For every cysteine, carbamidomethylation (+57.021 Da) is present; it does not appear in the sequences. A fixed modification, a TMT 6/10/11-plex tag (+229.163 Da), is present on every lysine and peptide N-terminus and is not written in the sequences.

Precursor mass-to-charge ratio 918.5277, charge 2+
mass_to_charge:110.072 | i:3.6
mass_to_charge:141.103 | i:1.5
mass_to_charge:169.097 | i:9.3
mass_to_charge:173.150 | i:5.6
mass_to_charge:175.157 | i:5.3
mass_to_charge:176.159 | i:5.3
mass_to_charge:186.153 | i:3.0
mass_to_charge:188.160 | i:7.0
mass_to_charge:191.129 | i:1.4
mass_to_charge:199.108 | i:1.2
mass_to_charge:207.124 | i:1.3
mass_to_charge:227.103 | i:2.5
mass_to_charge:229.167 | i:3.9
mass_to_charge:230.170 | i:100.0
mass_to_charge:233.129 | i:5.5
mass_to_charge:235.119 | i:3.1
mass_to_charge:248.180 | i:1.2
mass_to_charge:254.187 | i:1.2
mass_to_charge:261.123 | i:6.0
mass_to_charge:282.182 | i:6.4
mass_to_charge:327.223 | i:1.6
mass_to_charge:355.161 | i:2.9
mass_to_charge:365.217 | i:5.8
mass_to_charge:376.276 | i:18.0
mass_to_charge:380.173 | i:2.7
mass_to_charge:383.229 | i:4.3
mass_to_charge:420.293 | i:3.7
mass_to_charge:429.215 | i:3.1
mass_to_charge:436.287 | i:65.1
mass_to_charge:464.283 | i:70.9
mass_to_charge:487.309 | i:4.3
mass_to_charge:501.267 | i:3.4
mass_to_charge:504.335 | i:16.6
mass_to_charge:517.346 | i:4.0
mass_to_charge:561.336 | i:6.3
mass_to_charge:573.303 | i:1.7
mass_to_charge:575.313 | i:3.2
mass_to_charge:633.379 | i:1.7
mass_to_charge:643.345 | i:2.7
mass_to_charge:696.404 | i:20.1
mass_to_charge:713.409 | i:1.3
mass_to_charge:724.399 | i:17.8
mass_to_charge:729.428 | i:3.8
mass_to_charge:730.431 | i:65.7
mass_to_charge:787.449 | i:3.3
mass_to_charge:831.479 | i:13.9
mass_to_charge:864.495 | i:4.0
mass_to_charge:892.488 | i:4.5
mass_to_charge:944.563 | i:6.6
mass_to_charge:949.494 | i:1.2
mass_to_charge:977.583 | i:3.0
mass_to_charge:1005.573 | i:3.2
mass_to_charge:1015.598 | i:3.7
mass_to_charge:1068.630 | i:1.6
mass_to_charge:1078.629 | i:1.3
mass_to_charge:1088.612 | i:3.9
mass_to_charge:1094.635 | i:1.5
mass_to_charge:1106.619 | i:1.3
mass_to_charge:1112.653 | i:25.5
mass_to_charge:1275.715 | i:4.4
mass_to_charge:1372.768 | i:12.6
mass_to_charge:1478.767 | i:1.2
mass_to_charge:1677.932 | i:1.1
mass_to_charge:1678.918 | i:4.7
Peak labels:
| m/z | ion |
|---|---|
| 376.28 | y1 +K |
| 504.34 | y2 +Q |
| 633.38 | y3 +E |
| 730.43 | y4 +P |
| 831.48 | y5 +T |
| 944.56 | y6 +L |
| 1015.60 | y7 +A |
| 1112.65 | y8 +P |
| 1275.72 | y9 +Y |
| 1372.77 | y10 +P |
| 327.22 | b1 +P |
| 464.28 | b2 +H |
| 561.34 | b3 +P |
| 724.40 | b4 +Y |
| 892.49 | b6 +PA |
| 1005.57 | b7 +L |
| 1106.62 | b8 +T |
| 487.31 | y2-NH3 |
| 713.41 | y4-NH3 |
| 1094.64 | y8-H2O |
| 1088.61 | b8-H2O |
| 436.29 | a2 |
| 696.40 | a4 |
| 864.50 | a6 |
| 977.58 | a7 |
| 1078.63 | a8 |
| 141.10 | int. PA-CO |
| 169.10 | int. PA |
| 199.11 | int. TP |
| 207.12 | int. HP-CO |
| 227.10 | int. PE |
| 233.13 | int. PY-CO |
| 235.12 | int. HP |
| 261.12 | int. PY |
| 282.18 | int. PAL |
| 355.16 | int. PEQ |
| 383.23 | int. PALT |
| 429.22 | int. PYPA |
| 643.35 | int. PYPALT |
| 110.07 | H immonium |
| 230.17 | whole tag |
Suggested sequence: PHPYPALTPEQK
P(correct): 0.99
Calculated mass: 1835.0347 Da
Error: +3.3 ppm
Intensity explained: 88%
Bonds covered: 11 of 11
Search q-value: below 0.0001
Protein: Fructose-bisphosphate aldolase A (Aldoa, P05064)
Location: 2-13
Neutral mass: 1835.041 Da
Order taken from the database: none

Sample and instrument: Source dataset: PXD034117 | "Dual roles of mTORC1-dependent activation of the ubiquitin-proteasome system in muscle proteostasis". Organism(s): Mus musculus. Conditions of this sample: material: skeletal muscle. Proteins were subjected to digestion with trypsin. Spectrometer: Q Exactive HF.